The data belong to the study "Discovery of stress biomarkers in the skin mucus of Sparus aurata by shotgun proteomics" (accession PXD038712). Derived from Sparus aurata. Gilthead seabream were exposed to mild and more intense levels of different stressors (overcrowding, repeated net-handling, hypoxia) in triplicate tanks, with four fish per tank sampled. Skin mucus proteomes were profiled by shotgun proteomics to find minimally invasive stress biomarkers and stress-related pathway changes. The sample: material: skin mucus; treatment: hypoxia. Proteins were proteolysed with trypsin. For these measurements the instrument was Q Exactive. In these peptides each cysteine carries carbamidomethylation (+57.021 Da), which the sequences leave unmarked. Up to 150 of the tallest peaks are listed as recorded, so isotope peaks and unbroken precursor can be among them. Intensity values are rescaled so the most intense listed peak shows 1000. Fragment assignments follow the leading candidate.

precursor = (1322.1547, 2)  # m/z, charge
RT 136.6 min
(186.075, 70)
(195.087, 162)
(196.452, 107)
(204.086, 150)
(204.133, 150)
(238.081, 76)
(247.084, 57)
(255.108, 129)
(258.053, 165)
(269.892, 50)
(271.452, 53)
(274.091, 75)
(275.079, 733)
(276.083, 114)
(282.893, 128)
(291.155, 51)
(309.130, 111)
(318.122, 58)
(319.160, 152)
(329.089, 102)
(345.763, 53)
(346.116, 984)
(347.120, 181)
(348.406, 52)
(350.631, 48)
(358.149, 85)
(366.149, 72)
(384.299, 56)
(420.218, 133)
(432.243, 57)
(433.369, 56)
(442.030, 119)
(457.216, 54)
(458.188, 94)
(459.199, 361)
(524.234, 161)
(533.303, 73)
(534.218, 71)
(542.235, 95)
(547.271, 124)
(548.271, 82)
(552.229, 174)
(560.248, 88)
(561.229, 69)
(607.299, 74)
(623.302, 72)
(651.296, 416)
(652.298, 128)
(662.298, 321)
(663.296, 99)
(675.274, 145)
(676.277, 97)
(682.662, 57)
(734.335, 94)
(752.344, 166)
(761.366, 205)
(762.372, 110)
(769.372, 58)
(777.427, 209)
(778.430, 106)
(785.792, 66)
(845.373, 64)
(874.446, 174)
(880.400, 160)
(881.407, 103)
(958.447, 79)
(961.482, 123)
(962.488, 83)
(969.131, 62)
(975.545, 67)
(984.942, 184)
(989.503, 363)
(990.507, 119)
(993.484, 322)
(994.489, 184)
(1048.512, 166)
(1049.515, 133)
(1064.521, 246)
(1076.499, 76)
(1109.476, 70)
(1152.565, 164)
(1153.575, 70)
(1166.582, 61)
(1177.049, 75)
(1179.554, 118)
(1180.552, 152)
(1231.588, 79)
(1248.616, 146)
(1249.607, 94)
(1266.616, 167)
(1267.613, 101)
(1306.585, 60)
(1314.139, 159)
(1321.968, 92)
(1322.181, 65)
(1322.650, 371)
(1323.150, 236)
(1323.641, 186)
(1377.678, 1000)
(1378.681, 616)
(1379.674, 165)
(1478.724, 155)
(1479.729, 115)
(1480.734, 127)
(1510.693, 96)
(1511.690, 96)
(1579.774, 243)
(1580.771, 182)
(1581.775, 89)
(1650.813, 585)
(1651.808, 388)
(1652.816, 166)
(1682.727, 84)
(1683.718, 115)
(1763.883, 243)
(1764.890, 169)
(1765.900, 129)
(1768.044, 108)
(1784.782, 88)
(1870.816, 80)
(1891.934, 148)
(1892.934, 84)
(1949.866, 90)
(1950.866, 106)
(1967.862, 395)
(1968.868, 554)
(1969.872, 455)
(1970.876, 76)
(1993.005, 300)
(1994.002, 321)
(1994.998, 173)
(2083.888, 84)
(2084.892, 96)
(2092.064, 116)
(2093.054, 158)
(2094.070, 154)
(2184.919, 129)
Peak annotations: 420.218 = y4, 533.303 = y5 +L, 777.427 = y7 +MI, 989.503 = y9 +PD, 1152.565 = y10 +Y, 1377.678 = y12 +PQ, 1478.724 = y13 +T, 1579.774 = y14 +T, 1650.813 = y15 +A, 1763.883 = y16 +I, 1891.934 = y17 +Q, 1993.005 = y18 +T, 2092.064 = y19 +V, 195.087 = b2 +GH, 309.130 = b3 +N, 366.149 = b4 +G, 552.229 = b5 +W, 651.296 = b6 +V, 752.344 = b7 +T, 880.400 = b8 +Q, 993.484 = b9 +I, 1064.521 = b10 +A, 1266.616 = b12 +TT, 874.446 = y8-H2O, 534.218 = b5-H2O, 734.335 = b7-H2O, 1248.616 = b12-H2O, 524.234 = a5, 623.302 = a6, 358.149 = NGW internal, 457.216 = NGWV internal, 652.298 = b6 13C, 778.430 = y7 13C, 881.407 = b8 13C, 990.507 = y9 13C, 994.489 = b9 13C, 1153.575 = y10 13C, 1267.613 = b12 13C, 1378.681 = y12 13C, 1379.674 = y12 13C2, 1479.729 = y13 13C, 1480.734 = y13 13C2, 1580.771 = y14 13C, 1581.775 = y14 13C2, 1651.808 = y15 13C, 1652.816 = y15 13C2, 1764.890 = y16 13C, 1765.900 = y16 13C2, 1892.934 = y17 13C, 1994.002 = y18 13C, 1994.998 = y18 13C2, 2093.054 = y19 13C, 2094.070 = y19 13C2
Rank 1: GHNGWVTQIATTPQYPDMILSASR
Estimated probability: 0.99
PTMs: none
Formula: C116H179N33O36S
Monoisotopic mass: 2642.2911 Da
Explained intensity: 47%
Bonds covered: 16 of 23
Protein: Small ribosomal subunit protein RACK1 (RACK1, A0A671VDH3)
Location: 13-36
Precursor neutral mass: 2642.295 Da
Order taken from the database: G1-H2, P13-Q14, P16-D17, M18-I19, S21-R24